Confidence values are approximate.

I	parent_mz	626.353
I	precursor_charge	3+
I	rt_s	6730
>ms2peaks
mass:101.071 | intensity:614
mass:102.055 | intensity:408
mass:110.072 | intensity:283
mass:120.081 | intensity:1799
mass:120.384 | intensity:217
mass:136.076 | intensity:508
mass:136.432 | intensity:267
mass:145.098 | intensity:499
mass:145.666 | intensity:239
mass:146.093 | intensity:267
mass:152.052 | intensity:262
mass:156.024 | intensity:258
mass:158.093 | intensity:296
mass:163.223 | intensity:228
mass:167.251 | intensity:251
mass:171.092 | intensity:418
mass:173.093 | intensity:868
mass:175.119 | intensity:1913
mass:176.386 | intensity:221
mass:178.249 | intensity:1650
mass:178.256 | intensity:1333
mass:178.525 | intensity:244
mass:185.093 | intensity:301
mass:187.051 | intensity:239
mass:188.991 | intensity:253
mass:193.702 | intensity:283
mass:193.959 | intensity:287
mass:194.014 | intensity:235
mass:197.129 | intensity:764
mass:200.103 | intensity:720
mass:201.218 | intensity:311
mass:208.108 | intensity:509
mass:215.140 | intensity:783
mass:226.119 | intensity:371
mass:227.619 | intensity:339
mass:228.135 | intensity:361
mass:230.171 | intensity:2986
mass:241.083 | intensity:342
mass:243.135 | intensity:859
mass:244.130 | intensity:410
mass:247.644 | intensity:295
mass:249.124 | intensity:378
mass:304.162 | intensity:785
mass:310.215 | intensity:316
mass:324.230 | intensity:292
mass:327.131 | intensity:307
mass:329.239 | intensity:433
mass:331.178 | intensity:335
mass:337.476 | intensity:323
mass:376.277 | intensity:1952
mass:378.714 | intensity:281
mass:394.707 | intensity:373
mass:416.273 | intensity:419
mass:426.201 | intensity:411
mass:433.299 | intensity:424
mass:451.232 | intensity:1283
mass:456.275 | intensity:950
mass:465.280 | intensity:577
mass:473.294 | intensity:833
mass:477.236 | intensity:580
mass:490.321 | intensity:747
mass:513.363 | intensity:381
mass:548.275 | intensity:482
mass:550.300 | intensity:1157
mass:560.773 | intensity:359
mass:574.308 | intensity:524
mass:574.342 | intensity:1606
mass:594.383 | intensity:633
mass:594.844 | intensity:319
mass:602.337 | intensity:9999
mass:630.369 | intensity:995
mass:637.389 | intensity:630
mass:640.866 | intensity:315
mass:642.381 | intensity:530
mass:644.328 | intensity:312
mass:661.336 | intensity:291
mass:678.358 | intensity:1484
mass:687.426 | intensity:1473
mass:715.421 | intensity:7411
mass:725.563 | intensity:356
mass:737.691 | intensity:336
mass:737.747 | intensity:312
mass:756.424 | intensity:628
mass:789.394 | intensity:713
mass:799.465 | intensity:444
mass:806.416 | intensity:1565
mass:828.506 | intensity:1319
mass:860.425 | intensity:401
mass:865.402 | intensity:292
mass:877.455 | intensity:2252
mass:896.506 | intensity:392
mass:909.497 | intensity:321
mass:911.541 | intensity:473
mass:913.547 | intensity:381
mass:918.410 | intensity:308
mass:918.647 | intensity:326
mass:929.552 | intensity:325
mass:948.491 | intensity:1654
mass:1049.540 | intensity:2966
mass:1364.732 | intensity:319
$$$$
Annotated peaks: 101.071 = Imm-Q, 102.055 = Imm-E, 120.081 = Imm-F, 145.098 = internal-TA-CO, 158.093 = y1-NH3, 173.093 = internal-TA, 175.119 = y1, 197.129 = internal-IT-H2O, 200.103 = internal-AQ, 215.140 = internal-IT, 226.119 = y3++, 228.135 = internal-QV, 230.171 = whole tag, 243.135 = internal-EI, 244.130 = internal-TAA, 304.162 = y2, 329.239 = b1, 394.707 = y6-H2O++, 416.273 = b2, 451.232 = y3, 473.294 = b3, 550.300 = y4, 574.342 = a4, 602.337 = b4, 661.336 = y5-NH3, 678.358 = y5, 687.426 = a5, 715.421 = b5, 789.394 = y6-NH3, 806.416 = y6, 828.506 = b6, 860.425 = y7-NH3, 877.455 = y7, 911.541 = b7-H2O, 929.552 = b7, 948.491 = y8, 1049.540 = y9
Putative peptide: (tmt)-VSGEIITAAQQVFER, 99%
Mods: a TMT 6/10/11-plex tag on the N-terminus
Chemical formula: C80[13C]4H138N21[15N]O26
Share of listed intensity explained: 66%
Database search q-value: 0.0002
Source protein: Creatininase (Dhaf_2052, B8FRV1)
Residues: 236-250
Neutral mass: 1876.037 Da
Residues whose order the peaks leave open: none

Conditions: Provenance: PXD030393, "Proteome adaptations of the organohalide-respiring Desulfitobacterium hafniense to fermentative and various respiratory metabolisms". The sample originates from Desulfitobacterium hafniense DCB-2. The protease used was trypsin. The instrument was Orbitrap Fusion Lumos, and the fragmentation method was HCD.